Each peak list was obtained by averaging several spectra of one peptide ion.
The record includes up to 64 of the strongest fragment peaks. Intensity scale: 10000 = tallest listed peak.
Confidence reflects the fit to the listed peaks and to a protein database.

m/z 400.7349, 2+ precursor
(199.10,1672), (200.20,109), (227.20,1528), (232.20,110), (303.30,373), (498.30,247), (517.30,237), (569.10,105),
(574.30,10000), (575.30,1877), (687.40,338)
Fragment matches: a2 = 199.10, b2 = 227.20, y2 = 232.20, y3 = 303.30, b5 = 498.30, y5 = 517.30, y6 = 574.30, y6 isotope = 575.30, y7 = 687.40
Call: IIGDVAGR
Certainty: 0.99
Modifications: none | Formula: C34H61N11O11 | Intensity explained: 99% | Protein match: Ribose-phosphate pyrophosphokinase (prs, P0A717) | Location: 207-214 | Organism: Escherichia coli

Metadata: Organism: Escherichia coli. Fragmentation: CID. Fragment tolerance: 0.5 m/z.